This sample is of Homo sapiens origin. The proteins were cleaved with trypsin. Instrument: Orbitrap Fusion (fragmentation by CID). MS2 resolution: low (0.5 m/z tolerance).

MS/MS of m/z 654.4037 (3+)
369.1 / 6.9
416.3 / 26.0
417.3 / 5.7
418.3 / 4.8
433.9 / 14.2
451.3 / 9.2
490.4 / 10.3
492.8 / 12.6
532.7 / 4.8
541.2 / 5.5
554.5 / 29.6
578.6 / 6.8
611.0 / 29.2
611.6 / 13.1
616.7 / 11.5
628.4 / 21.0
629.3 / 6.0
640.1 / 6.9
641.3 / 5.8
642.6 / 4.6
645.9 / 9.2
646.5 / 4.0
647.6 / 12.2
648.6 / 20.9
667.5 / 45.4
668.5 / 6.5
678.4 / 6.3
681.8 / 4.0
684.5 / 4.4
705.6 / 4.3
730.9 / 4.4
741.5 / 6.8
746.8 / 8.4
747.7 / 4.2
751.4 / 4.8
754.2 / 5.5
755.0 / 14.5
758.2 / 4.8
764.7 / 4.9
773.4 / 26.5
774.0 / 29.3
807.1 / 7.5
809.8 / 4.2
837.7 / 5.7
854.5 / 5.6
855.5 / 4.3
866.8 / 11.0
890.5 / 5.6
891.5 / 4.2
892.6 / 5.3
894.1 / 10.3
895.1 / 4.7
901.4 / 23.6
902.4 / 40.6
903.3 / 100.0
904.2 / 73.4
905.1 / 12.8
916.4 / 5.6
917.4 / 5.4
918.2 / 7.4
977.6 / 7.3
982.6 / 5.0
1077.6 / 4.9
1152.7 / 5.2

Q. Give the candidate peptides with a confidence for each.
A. [TMTpro]-K[TMTpro]ELQLIPDQLR
Posterior probability: 99%

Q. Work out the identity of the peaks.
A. y3 at 416.3, y3 iso1 at 417.3, b2(2+) at 433.9, b3(2+) at 490.4, b4(2+) at 554.5, b5(2+) at 611.0, y5 at 628.4, y5 iso1 at 629.3, prec-18(3+) at 648.6, b6(2+) at 667.5, y6 at 741.5, b8(2+) at 773.4, y7 at 854.5, b2 at 866.8, b10(2+) at 894.1, y8 at 982.6

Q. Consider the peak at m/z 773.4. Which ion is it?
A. The peak at m/z 773.4 is assigned to b8(2+), which represents the first 8 residues (KELQLIPD), charge 2+.

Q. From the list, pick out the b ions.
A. b2, b3, b4, b5, b6, b8 and b10.

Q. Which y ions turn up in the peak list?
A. y3, y5, y6, y7 and y8.

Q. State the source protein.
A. Nuclear pore complex protein Nup88 (NUP88, Q99567), residues 663 to 673.